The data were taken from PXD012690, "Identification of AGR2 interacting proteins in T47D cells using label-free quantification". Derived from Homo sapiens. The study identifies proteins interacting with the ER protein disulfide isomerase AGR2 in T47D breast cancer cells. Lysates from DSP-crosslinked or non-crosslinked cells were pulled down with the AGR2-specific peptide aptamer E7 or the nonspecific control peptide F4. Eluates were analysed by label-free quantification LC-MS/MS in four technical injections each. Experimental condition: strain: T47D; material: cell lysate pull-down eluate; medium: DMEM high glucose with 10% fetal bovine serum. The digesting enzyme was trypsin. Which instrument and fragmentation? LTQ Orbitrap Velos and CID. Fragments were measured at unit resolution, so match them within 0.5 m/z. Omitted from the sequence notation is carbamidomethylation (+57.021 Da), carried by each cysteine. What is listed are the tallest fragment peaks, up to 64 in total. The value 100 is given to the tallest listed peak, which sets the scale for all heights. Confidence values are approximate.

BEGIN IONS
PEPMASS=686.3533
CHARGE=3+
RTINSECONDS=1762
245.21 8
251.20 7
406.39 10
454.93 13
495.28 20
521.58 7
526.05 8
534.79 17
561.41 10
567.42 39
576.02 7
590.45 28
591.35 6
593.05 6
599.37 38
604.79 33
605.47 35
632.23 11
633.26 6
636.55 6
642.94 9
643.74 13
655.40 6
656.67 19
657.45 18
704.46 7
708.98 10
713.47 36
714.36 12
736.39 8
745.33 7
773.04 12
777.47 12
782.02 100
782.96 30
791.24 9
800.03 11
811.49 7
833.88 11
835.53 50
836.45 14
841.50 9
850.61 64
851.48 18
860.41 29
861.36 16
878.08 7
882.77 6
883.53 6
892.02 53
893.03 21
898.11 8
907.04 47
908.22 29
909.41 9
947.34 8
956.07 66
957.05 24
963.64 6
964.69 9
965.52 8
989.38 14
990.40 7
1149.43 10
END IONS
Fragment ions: y7+ (811.49) | y7++ (406.39) | y8++ (454.93) | y9++ (534.79) | y10++ (599.37) | y11++ (656.67) | y12++ (713.47) | y13++ (782.02) | y13+++ (521.58) | y14++ (850.61) | y14+++ (567.42) | y15++ (907.04) | y16++ (963.64) | y16+++ (642.94) | b2+ (245.21) | b5+ (632.23) | b6+ (745.33) | b7+ (860.41) | b8+ (989.38) | b9+ (1149.43) | b13++ (800.03) | b14++ (835.53) | b15++ (892.02) | b16++ (956.07) | y10-H2O++ (590.45) | y12-H2O++ (704.46) | y13-H2O++ (773.04) | y14-H2O++ (841.50) | y15-H2O++ (898.11) | b15-H2O++ (882.77) | b4+ or b8++ (495.28) | b7+ iso1 (861.36) | b8+ iso1 (990.40)
Candidate: MIIHHLDECPHSQALKK - 0.99
Monoisotopic mass: 2056.0346 Da | Precursor mass error: +1.7 ppm | Intensity explained: 66% | Cleavages seen: 14 of 16 | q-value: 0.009 | Neutral mass: 2056.038 Da | Cleavage: one end was not made by the enzyme